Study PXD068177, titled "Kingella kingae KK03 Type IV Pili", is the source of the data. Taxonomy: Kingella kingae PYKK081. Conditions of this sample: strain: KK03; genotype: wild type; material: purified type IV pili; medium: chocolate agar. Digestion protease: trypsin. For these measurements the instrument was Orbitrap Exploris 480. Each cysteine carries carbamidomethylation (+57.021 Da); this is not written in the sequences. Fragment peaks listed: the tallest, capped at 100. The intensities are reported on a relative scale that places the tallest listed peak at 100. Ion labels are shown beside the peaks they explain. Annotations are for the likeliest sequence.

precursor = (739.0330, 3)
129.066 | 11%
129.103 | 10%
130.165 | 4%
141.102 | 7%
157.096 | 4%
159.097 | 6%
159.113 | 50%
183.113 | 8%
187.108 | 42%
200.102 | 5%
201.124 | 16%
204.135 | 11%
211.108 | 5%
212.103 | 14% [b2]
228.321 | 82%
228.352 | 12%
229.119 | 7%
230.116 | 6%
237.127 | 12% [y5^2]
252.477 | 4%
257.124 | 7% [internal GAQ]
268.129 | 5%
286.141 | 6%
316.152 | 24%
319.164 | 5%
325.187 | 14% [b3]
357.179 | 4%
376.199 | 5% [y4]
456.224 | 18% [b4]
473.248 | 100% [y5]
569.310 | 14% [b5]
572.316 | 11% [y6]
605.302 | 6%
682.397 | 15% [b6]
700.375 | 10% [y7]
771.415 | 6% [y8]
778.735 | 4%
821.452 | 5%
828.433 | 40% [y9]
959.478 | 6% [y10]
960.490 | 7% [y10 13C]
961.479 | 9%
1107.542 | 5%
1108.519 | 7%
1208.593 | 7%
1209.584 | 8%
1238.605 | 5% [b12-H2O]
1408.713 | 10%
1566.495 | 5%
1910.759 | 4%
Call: PNIMLLLDDSGSMGAQVPGSGR, 99%
Chemical formula: C92H155N27O32S2 | Share of listed intensity explained: 41% | Backbone bonds with an ion: 12 of 21 | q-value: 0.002 | Species: Kingella kingae | Neutral mass: 2214.077 Da